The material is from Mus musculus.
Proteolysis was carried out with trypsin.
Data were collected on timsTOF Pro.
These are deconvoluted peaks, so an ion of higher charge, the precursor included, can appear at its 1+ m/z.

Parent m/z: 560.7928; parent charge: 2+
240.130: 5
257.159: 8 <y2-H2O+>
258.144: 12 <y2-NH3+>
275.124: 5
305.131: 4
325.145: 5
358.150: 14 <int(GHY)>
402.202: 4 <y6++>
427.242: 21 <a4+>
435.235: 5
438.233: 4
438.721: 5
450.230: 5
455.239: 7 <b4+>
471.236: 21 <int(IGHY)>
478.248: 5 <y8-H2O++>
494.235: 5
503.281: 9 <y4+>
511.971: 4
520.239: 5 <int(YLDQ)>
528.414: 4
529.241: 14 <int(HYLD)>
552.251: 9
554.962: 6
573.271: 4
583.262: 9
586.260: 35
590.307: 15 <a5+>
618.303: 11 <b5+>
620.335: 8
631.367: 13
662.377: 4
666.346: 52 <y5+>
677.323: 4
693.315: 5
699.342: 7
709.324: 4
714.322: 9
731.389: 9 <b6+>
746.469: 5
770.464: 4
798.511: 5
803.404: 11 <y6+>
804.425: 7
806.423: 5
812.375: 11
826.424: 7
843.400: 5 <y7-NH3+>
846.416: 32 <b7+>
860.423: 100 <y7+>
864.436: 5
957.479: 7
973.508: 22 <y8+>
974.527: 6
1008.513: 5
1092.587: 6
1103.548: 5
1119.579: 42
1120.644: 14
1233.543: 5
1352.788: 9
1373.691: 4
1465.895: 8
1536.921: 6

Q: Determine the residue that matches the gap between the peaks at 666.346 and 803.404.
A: The gap amounts to 137.058; the matching residue is histidine (H) at residue mass 137.059.

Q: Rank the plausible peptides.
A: FIGHYLDQK
Assignment confidence: 0.99

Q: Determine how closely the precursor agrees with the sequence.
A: m/z calculated: 560.7929. Resulting error: -0.2 ppm.